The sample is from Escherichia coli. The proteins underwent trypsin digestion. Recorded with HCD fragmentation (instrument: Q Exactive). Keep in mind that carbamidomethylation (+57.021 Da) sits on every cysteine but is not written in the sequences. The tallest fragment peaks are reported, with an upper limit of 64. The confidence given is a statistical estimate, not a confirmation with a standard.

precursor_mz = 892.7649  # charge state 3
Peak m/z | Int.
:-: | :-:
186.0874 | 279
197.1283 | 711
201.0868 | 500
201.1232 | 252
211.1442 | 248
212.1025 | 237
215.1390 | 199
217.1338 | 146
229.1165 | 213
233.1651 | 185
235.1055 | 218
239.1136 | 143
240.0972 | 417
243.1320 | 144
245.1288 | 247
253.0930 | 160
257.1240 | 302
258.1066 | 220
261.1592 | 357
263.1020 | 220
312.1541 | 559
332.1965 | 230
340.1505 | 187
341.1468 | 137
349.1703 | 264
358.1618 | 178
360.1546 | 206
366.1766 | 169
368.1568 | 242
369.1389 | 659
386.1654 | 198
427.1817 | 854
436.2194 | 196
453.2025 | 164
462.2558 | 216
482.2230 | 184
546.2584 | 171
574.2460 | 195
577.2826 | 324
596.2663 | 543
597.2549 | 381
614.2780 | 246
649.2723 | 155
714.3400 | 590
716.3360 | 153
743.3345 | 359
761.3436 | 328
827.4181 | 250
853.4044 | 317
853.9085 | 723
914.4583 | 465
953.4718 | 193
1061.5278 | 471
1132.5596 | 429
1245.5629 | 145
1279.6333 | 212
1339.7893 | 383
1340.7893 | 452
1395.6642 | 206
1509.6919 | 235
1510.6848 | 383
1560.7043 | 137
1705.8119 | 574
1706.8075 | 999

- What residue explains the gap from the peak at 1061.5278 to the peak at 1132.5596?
  With a residue mass of 71.0371, alanine (A) matches the gap of 71.0318.

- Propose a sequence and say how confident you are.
  1. QGAELDFPIPVDDFAFSLHDLSDK - high

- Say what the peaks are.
  b2 = 186.0874 | internal-PV = 197.1283 | internal-AE = 201.0868 | internal-SL = 201.1232 | internal-PI = 211.1442 | internal-EL-CO = 215.1390 | internal-FP-CO = 217.1338 | internal-LD = 229.1165 | internal-FS = 235.1055 | b3-H2O = 239.1136 | b3-NH3 = 240.0972 | internal-EL = 243.1320 | internal-FP = 245.1288 | internal-HD = 253.0930 | b3 = 257.1240 | internal-GAE = 258.1066 | internal-DF = 263.1020 | internal-PVD = 312.1541 | internal-ELD-H2O = 340.1505 | y3 = 349.1703 | internal-ELD = 358.1618 | internal-DFP = 360.1546 | internal-LHD = 366.1766 | b4-H2O = 368.1568 | b4-NH3 = 369.1389 | b4 = 386.1654 | internal-PVDD = 427.1817 | y4 = 462.2558 | b5-NH3 = 482.2230 | y5 = 577.2826 | b6-H2O = 596.2663 | b6-NH3 = 597.2549 | b6 = 614.2780 | y6 = 714.3400 | b7-H2O = 743.3345 | b7 = 761.3436 | y7 = 827.4181 | y15++ = 853.4044 | y8 = 914.4583 | b9-H2O = 953.4718 | y9 = 1061.5278 | y10 = 1132.5596 | y11 = 1279.6333 | y13 = 1509.6919 | y13 isotope = 1510.6848 | y15 = 1705.8119 | y15 isotope = 1706.8075

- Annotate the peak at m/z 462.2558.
  The peak at m/z 462.2558 comes from y4, that is, the last 4 residues (LSDK), charge 1+.

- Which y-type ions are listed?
  y3, y4, y5, y6, y7, y8, y9, y10, y11, y13 and y15.